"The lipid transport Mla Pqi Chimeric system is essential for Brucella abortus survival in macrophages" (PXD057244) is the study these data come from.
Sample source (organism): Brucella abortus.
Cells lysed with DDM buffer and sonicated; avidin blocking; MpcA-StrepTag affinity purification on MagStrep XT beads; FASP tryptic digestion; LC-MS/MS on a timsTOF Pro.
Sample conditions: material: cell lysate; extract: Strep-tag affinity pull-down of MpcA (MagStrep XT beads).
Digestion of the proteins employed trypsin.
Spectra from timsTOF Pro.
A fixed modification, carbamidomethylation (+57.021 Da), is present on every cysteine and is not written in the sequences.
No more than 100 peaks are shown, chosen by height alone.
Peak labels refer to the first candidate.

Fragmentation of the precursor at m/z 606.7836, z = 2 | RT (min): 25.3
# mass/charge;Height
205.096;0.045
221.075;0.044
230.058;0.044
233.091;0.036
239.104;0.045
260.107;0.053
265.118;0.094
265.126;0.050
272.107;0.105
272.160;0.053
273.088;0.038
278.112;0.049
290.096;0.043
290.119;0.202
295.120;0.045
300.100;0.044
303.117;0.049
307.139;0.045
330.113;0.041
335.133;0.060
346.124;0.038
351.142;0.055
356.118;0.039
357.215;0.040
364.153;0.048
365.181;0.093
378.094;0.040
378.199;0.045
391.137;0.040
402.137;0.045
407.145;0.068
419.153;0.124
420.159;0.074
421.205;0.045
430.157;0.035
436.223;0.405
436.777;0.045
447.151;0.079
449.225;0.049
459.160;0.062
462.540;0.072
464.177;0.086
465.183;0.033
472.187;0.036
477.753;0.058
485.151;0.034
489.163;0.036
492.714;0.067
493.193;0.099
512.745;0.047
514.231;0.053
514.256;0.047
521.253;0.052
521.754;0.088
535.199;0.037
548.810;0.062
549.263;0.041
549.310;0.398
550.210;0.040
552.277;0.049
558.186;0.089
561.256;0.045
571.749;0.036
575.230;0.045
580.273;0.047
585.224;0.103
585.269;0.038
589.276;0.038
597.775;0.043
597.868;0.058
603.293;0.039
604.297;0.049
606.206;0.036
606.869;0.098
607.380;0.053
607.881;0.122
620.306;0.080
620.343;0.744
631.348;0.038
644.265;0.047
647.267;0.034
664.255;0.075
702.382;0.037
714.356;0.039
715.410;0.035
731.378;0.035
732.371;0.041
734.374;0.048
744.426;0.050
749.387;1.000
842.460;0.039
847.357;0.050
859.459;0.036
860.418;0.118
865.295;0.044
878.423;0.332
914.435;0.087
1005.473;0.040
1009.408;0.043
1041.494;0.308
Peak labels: 749.387 -> y7, 620.343 -> y6, 436.223 -> y4, 549.310 -> y5, 878.423 -> y8, 1041.494 -> y9, 290.119 -> internal SMA, 860.418 -> y8-H2O, 272.107 -> internal SMA-H2O, 493.193 -> internal YEEA, 464.177 -> b4, 447.151 -> b4-NH3, 664.255 -> b6, 335.133 -> b3, 272.160 -> internal AIS, 521.253 -> y9^2+, 847.357 -> b8-NH3, 278.112 -> internal NY, 512.745 -> y9-NH3^2+, 307.139 -> a3, 597.775 -> p-H2O^2+, 732.371 -> y7-NH3, 731.378 -> y7-H2O, 465.183 -> b4 M+1
Best candidate: GNYEEAISMAK, confident
Elemental formula: C51H81N13O19S
Theoretical neutral mass: 1211.5492 Da
Explained intensity: 53%
Backbone bonds with an ion: 6 of 10
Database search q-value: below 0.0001
Protein match: Outer membrane protein assembly factor BamD (comL, Q57C87)
Organism: Brucella abortus
Measured neutral mass: 1211.553 Da